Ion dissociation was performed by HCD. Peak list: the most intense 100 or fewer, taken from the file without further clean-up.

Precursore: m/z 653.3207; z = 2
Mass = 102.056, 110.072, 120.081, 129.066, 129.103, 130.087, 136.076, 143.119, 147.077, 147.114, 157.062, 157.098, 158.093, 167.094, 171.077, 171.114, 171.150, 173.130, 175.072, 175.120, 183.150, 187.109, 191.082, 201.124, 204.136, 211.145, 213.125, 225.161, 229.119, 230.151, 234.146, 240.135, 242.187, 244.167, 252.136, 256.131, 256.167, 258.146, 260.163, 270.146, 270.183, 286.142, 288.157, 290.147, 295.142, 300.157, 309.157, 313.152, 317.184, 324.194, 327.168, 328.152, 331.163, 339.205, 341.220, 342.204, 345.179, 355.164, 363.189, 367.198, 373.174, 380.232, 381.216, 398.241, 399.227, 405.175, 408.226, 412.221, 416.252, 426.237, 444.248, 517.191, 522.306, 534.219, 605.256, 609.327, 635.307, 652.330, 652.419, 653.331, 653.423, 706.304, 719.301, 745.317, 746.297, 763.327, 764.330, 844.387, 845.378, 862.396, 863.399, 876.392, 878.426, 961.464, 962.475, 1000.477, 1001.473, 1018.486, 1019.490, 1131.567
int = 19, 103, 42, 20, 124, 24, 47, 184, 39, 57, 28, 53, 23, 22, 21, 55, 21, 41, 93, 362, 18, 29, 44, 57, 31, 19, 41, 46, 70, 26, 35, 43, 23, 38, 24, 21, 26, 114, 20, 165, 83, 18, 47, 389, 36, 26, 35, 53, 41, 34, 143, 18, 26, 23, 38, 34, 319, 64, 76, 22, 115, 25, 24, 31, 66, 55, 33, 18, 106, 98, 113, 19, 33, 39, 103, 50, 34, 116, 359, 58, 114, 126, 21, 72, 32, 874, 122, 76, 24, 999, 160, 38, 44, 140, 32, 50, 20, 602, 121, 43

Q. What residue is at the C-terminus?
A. That is arginine (R).

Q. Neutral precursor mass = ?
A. Take the m/z, subtract 1.00728, multiply what remains by 2, and you get 1304.627 Da.

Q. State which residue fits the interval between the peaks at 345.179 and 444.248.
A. Peak-to-peak difference 99.069; matches valine (V), residue mass 99.068.

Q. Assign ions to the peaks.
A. 175.12 y1 +R, 290.15 y2 +N(deam), 405.18 y3 +D, 534.22 y4 +E, 605.26 y5 +A, 706.30 y6 +T, 763.33 y7 +G, 862.40 y8 +V, 961.46 y9 +V, 1018.49 y10 +G, 1131.57 y11 +I, 175.07 b2 +SS, 288.16 b3 +I, 345.18 b4 +G, 444.25 b5 +V, 158.09 y1-NH3, 517.19 y4-NH3, 745.32 y7-H2O, 746.30 y7-NH3, 844.39 y8-H2O, 1000.48 y10-H2O, 157.06 b2-H2O, 270.15 b3-H2O, 327.17 b4-H2O, 426.24 b5-H2O, 147.08 a2, 260.16 a3, 317.18 a4, 416.25 a5, 129.10 internal GV-CO, 143.12 internal IG-CO, 157.10 internal GV, 171.11 internal IG, 173.13 internal SI-CO, 201.12 internal SI, 240.14 internal SIG-H2O, 256.17 internal GVV, 258.15 internal SIG, 270.18 internal IGV, 102.06 imm E, 764.33 y7+i, 863.40 y8+i, 962.48 y9+i, 1001.47 y10-H2O+i, 1019.49 y10+i

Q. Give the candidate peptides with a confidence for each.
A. SSIGVVGTAEDN(deam)R
Assignment confidence: very high
Also possible: -

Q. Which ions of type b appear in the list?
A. b2, b3, b4 and b5.

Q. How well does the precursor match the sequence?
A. Error +4.6 ppm vs. calculated m/z 653.3177.

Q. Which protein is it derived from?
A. D-dopachrome decarboxylase (DDT, P30046), residues 63 to 75; number of other genes with the same peptide: 1.